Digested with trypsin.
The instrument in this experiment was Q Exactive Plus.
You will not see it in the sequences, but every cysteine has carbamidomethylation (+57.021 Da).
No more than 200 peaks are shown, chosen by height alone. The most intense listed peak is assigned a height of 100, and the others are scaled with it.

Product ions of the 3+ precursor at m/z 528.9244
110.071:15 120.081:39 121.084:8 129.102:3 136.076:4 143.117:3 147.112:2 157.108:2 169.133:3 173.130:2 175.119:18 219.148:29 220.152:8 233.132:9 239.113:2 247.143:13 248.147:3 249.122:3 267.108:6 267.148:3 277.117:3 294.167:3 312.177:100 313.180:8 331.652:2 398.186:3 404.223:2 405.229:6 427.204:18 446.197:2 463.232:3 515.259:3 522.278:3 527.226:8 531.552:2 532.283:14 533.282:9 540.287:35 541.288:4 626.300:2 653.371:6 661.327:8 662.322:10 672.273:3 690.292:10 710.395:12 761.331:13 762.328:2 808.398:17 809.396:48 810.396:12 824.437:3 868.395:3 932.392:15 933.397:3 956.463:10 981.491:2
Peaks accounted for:
- y1 +R, 175.119
- y2 +H, 312.177
- y3 +D, 427.204
- y4 +L, 540.287
- y5 +L, 653.371
- y6 +G, 710.395
- y7 +N, 824.437
- b3 +M(+15.99)LH, 398.186
- b4 +E, 527.226
- b5 +Y, 690.292
- b6 +A, 761.331
- b8 +NG, 932.392
- y1-H2O, 157.108
- y2-H2O, 294.167
- y4-H2O, 522.278
- b4-CH4SO, 463.232
- b5-H2O, 672.273
- b8-CH4SO, 868.395
- a2, 233.132
- int. HE-CO, 239.113
- int. HE, 267.108
- immonium H, 110.071
- immonium Y, 136.076
- y2 iso1, 313.180
- y4 iso1, 541.288
- b6 iso1, 762.328
- b8 iso1, 933.397
Sequence: M(+15.99)LHEYANGLLDHR (confident)
PTMs: oxidation on M1
Elemental formula: C68H105N21O21S
Calculated monoisotopic mass: 1583.7515 Da
Precursor error: -0.1 ppm
Bonds covered: 10 of 12
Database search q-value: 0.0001
Observed mass: 1583.751 Da
Probable second peptide in the scan: VFFEQGATR [z=2] - b2 247.143, y4 404.223, y5 532.283, y6 661.327, y7 808.398